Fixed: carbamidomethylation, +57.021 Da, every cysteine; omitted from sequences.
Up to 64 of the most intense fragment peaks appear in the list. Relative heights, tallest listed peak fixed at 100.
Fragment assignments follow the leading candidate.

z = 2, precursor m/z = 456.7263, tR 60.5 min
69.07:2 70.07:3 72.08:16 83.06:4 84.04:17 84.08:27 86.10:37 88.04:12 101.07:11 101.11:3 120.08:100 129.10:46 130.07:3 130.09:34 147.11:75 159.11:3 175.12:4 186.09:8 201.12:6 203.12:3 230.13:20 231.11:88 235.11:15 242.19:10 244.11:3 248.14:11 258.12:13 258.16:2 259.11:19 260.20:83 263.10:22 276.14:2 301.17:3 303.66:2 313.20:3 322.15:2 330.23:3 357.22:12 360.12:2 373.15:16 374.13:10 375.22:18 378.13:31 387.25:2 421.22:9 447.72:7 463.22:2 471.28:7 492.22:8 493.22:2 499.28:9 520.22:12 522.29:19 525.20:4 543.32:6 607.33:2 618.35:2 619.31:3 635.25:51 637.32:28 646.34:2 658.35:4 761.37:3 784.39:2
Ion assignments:
ion	m/z
y1 +K	147.11
y2 +I	260.20
y3 +D	375.22
y4 +F	522.29
y5 +D	637.32
y6 +F	784.39
b2 +QF	276.14
y1-H2O	129.10
y1-NH3	130.09
y2-H2O	242.19
y5-H2O	619.31
b2-H2O	258.12
b2-NH3	259.11
b3-H2O	373.15
b3-NH3	374.13
b4-H2O	520.22
b5-H2O	635.25
a1	101.07
a2	248.14
prec-H2O 2+	447.72
int. FD-CO	235.11
int. FD	263.10
int. DFD	378.13
int. FDFD	525.20
immonium Q-NH3	84.04
immonium K-NH3	84.08
immonium L/I	86.10
immonium D	88.04
immonium K	101.11
immonium F	120.08
Peptide: QFDFDIK
Confidence in the match: high
Also possible: none close
Modified residues: none; Elemental formula: C43H61N9O13; Share of listed intensity explained: 75%; Bond coverage: 6 of 6; Protein match: Serine--tRNA ligase (serS, Q8DSB7); Organism: Streptococcus mutans

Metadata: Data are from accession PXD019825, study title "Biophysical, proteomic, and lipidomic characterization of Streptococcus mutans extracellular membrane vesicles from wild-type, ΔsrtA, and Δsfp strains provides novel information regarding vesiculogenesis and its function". Sample source (organism): Streptococcus mutans serotype C. Sample details: material: cytoplasmic membrane; medium: Terleckyj defined medium; genotype: wild type. Digest: trypsin. Which instrument? Q Exactive HF.